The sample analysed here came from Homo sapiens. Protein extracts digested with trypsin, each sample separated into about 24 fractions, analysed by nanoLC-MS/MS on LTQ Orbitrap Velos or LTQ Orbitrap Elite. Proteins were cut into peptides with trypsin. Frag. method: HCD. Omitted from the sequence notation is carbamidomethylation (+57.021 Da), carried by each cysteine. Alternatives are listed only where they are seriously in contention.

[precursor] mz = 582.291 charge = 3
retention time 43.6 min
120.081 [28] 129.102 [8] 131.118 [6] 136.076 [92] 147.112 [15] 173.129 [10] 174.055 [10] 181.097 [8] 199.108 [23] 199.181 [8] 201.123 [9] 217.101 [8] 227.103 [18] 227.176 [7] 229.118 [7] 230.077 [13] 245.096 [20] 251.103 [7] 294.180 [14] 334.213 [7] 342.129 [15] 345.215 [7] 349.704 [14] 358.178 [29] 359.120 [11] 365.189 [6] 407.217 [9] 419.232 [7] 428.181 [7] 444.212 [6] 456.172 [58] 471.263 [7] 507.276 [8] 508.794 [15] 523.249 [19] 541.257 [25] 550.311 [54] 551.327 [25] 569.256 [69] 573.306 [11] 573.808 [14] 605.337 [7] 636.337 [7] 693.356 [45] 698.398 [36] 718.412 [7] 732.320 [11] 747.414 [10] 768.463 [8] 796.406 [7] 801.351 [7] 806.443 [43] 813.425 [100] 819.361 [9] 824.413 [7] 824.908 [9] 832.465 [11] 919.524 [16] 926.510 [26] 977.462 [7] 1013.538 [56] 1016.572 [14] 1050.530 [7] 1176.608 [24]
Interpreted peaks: 147.112 is y1, 294.180 is y2, 551.327 is y4, 698.398 is y5, 349.704 is y5++, 813.425 is y6, 407.217 is y6++, 926.510 is y7, 1013.538 is y8, 507.276 is y8++, 1176.608 is y9, 824.413 is y13++, 227.103 is b2, 342.129 is b3, 456.172 is b4, 569.256 is b5, 732.320 is b6, 819.361 is b7, 129.102 is y1-H2O, 796.406 is y6-NH3, 636.337 is y10-H2O++, 693.356 is y11-H2O++, 801.351 is b7-H2O, 199.108 is a2, 428.181 is a4, 173.129 is internal SI-CO, 201.123 is internal SI, 229.118 is internal ID, 230.077 is internal DN, 251.103 is internal YS, 359.120 is internal EDN, 120.081 is immonium F, 136.076 is immonium Y, 824.908 is y13++ 13C
Best candidate: PEDNIYSIDFTRFK [confident, 99%]
Modified residues: none
Molecular formula: C80H117N19O25
Bond coverage: 12 of 13
Protein match: Protein unc-119 homolog B (UNC119B, A6NIH7)
Residues: 87-100
Protein's organism: Homo sapiens
Neutral mass: 1743.851 Da